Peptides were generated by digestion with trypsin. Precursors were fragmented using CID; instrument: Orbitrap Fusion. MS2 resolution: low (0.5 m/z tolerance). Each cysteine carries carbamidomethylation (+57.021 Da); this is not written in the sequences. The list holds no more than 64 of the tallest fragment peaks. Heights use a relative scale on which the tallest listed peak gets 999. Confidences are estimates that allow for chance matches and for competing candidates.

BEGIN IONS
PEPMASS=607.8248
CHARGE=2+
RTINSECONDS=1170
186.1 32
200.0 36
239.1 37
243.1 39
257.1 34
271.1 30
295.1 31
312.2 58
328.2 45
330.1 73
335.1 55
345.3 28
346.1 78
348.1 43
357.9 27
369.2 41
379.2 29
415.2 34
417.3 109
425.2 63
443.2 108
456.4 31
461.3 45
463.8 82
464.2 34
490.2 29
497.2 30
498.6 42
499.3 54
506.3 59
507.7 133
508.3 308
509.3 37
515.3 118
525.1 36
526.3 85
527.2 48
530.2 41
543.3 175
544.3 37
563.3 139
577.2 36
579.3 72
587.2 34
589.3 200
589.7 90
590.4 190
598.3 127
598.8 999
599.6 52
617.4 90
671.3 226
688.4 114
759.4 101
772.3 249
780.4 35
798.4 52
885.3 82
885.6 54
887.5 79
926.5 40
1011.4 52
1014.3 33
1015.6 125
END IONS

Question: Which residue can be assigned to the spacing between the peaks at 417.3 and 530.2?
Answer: The peaks are 112.9 apart, matching leucine or isoleucine (L/I) with residue mass 113.1.

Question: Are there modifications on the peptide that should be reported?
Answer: No.

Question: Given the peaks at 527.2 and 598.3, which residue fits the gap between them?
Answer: The match is alanine (A): gap 71.1, residue mass 71.0.

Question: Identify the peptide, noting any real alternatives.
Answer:
#1 AQQQAASIAAQK: very high

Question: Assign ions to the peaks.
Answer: {"598.8": "prec-18^2", "508.3": "y10^2", "563.3": "y11-18^2", "598.3": "b6", "1015.6": "y10", "688.4": "y7", "417.3": "y4", "759.4": "y8", "617.4": "y6", "887.5": "y9", "346.1": "y3", "499.3": "a5", "798.4": "b8", "527.2": "b5", "530.2": "y5", "200.0": "b2", "780.4": "b8-18"}

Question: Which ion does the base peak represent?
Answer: That peak, m/z 598.8, is prec-18^2: the whole peptide after loss of water.

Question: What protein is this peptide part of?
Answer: Uncharacterized protein (AB1Y20_003139, A0AB34JCJ8), residues 444 to 455.

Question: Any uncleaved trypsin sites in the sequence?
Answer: None were missed.

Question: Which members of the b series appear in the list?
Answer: b2, b5, b6 and b8.